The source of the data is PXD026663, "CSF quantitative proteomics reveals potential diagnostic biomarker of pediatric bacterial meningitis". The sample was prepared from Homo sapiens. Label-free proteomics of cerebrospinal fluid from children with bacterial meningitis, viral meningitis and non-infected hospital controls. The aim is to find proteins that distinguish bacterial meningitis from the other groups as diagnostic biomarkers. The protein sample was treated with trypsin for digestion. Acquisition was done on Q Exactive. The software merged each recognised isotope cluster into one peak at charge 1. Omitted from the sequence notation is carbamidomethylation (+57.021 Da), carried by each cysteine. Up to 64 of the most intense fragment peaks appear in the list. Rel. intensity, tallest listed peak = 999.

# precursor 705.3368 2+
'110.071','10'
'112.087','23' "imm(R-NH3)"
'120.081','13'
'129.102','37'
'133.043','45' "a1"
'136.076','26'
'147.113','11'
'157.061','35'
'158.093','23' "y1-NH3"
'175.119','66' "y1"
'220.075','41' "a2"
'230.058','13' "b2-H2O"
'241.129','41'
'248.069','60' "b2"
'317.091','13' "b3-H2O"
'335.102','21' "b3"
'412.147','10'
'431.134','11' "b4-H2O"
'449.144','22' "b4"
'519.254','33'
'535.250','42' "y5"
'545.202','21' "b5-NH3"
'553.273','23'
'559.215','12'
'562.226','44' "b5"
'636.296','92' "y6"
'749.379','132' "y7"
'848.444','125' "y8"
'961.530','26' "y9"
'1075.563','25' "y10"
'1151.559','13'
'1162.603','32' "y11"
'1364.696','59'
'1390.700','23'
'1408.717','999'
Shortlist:
1. CSSNLVLTGSSER, high
Calculated monoisotopic mass: 1408.6616 Da; Share of listed intensity explained: 39%; Source protein: Complement C2 (C2, P06681); Position in protein: 177-189; Taxon: Homo sapiens; Precursor neutral mass: 1408.659 Da; Order not fixed by the main ion series: C1-S2, G9-E12